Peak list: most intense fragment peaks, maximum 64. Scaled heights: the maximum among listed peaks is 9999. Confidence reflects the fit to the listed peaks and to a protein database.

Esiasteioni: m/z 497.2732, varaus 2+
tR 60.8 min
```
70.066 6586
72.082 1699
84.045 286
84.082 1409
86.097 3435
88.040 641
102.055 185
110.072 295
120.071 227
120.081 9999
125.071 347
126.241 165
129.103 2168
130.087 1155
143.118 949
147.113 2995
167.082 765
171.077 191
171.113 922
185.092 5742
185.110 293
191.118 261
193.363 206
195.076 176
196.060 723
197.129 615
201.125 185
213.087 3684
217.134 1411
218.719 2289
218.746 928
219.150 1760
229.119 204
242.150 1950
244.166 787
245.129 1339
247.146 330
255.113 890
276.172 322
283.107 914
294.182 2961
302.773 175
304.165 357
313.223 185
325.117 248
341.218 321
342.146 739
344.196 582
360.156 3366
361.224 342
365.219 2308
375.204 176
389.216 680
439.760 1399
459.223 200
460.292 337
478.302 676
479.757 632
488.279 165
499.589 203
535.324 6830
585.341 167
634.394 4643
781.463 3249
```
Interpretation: DPFVGLAFK
Certainty: 0.99
Modified residues: none
Calculated monoisotopic mass: 992.5331 Da
Precursor mass error: -1.3 ppm
Intensity explained: 86%
From protein: Elongation factor G, mitochondrial (mEFG1, Q9VM33)
Protein positions: 345-353
Neutral mass: 992.532 Da
Order not shown by the fragments: none
Annotation:
147.113  y1
294.182  y2
365.219  y3
478.302  y4
535.324  y5
634.394  y6
781.463  y7
439.760  y8++
213.087  b2
360.156  b3
459.223  b4
129.103  y1-H2O
130.087  y1-NH3
276.172  y2-H2O
460.292  y4-H2O
195.076  b2-H2O
342.146  b3-H2O
88.040  a1
185.092  a2
143.118  int. GL-CO
171.113  int. GL
217.134  int. PF-CO
219.150  int. FV-CO
242.150  int. GLA
245.129  int. PF
247.146  int. FV
304.165  int. FVG
341.218  int. VGLA
344.196  int. PFV
389.216  int. GLAF
585.341  int. PFVGLA
70.066  immonium P
72.082  immonium V
84.082  immonium K-NH3
86.097  immonium L/I
120.081  immonium F

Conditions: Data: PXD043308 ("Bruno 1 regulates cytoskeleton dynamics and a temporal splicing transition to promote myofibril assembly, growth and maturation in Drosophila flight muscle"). The sample originates from Drosophila melanogaster. Experimental condition: material: flight muscle. The digest was prepared with trypsin. Acquisition details: instrument Q Exactive HF, fragmentation HCD.